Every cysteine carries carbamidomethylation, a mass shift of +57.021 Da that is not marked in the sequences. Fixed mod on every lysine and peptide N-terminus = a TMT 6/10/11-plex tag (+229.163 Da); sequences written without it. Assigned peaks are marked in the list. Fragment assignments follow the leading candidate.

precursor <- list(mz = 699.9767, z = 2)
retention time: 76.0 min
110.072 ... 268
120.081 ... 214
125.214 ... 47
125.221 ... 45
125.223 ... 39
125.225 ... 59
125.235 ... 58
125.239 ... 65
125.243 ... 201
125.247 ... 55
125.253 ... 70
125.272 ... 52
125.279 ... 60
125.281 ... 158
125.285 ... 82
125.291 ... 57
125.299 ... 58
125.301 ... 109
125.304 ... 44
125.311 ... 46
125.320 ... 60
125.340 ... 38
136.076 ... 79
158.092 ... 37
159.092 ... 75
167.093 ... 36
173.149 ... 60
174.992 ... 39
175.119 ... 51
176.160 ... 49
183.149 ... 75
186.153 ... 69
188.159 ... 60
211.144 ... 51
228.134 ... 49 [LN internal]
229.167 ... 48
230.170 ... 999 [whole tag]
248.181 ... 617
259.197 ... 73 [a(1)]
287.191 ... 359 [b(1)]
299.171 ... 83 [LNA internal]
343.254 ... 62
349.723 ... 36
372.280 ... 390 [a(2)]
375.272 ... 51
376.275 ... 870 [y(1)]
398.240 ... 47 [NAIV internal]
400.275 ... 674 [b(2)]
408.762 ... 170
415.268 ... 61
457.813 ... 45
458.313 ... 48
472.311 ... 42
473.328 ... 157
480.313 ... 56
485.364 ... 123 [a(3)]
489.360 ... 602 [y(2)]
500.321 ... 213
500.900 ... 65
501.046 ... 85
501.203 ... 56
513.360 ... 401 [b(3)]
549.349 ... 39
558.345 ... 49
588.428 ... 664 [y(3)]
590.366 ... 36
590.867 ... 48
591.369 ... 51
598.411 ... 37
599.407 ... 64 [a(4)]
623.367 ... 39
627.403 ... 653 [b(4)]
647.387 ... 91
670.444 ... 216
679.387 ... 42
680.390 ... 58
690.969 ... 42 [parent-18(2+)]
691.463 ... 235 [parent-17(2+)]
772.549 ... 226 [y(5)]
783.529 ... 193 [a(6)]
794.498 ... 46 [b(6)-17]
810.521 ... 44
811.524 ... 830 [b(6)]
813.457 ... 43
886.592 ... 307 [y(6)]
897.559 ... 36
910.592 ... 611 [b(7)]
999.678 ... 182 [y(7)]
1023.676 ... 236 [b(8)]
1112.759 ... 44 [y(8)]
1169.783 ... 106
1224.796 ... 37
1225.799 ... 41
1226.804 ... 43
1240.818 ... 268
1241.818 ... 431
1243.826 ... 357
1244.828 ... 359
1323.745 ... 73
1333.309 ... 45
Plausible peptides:
  GLLNAIVIK 99%
PTMs: only the fixed ones | Calculated mass: 1397.9376 Da | Intensity explained: 56% | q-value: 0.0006 | Source protein: Ornithine aminotransferase (OAT, A0A8C5CPR5) | Position in protein: 396-404 | Organism: Gadus morhua | Measured neutral mass: 1397.939 Da | Residues whose order the peaks leave open: A5-I6

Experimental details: The sample analysed here came from Gadus morhua. Conditions of this sample: material: liver. Protein digestion was performed with trypsin. MS/MS on Q Exactive, fragmentation by HCD.